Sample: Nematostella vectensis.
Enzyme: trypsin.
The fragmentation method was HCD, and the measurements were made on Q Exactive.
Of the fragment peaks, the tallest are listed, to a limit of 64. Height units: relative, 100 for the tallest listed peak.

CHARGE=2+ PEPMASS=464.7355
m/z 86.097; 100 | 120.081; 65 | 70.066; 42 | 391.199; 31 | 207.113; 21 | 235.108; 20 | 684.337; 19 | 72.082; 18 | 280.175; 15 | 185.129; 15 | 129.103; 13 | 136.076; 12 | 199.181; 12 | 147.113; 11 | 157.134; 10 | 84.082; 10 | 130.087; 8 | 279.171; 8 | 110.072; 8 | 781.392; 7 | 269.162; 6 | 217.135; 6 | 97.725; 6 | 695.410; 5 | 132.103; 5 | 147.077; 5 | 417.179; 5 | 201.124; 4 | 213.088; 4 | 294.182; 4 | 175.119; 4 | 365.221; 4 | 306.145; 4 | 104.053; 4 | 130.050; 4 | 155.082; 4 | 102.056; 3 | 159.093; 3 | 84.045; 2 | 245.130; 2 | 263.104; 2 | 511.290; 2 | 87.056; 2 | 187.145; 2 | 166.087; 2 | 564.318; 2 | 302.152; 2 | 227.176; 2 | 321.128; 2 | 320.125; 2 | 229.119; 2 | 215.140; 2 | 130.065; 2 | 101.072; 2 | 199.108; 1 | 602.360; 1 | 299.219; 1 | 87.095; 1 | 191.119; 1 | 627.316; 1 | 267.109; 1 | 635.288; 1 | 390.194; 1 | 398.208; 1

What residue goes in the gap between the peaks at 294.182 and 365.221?
That is a gap of 71.039, so it matches alanine (A) (residue mass 71.037).

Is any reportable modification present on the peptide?
No, none.

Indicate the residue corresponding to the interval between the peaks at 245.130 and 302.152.
The peaks are 57.022 apart, matching glycine (G) with residue mass 57.021.

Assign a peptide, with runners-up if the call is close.
  FPGFDAFK	0.98

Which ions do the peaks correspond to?
| m/z | ion |
|---|---|
| 147.11 | y1 |
| 294.18 | y2 |
| 365.22 | y3 |
| 627.32 | y5 |
| 684.34 | y6 |
| 781.39 | y7 |
| 391.20 | y7(2+) |
| 245.13 | b2 |
| 302.15 | b3 |
| 635.29 | b6 |
| 129.10 | y1-18 |
| 130.09 | y1-17 |
| 217.14 | a2 |
| 320.13 | internal GFD |
| 417.18 | internal PGFD |
| 70.07 | immonium P |
| 84.08 | immonium K-17 |
| 120.08 | immonium F |

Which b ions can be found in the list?
b2, b3 and b6.

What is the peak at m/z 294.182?
Peak m/z 294.182 -> y2: the last 2 residues (FK), charge 1+.